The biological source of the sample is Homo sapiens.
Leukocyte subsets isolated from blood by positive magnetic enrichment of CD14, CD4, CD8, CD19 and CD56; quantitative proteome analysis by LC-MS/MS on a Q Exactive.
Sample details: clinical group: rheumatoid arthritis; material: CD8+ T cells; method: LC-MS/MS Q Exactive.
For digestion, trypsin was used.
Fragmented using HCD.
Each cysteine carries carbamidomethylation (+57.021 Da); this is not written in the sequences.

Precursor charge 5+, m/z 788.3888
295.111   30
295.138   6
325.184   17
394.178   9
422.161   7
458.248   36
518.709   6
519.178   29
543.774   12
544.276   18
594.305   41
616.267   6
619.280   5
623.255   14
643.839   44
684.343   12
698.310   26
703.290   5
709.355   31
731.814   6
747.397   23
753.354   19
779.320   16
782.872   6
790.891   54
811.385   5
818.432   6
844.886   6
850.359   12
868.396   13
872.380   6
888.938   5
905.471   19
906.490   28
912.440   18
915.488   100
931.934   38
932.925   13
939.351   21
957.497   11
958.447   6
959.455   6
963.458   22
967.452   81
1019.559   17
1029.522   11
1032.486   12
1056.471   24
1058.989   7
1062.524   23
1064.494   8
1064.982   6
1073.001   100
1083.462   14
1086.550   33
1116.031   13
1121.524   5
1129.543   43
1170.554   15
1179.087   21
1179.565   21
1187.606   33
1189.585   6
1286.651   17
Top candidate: YLSDHSFLVSQGDREQAPNLVYMVTGNPASDEIKR isolated at M+1
How sure: 0.90
PTMs: none
Molecular formula: C171H266N48O57S
Monoisotopic mass: 3935.9112 Da
Measured neutral mass: 3936.908 Da (M+1 peak)
Stretches of unproven order: Y1-H5, S6-F7, S10-Q16, P18-N19, S30-R35
Matched peaks:
  915.488 y8
  1073.001 b19^2
  967.452 b17^2
  790.891 y14^2
  643.839 y12^2
  1129.543 b20^2
  594.305 y11^2
  931.934 b16^2
  458.248 y8^2
  1086.550 y10
  1187.606 y11
  709.355 y13^2
  295.111 int(YM)
  747.397 y6
  1062.524 b9
  963.458 b8
  1179.087 b21^2
  753.354 b20^3
  544.276 y10^2 13C
  325.184 int(PNL)
  1286.651 y12
  1170.554 y11-17
  543.774 y10^2
  850.359 b7
  1029.522 y9
  394.178 int(VYM)
  1064.494 b19-17^2
  616.267 b5
  818.432 y7
  958.447 b17-18^2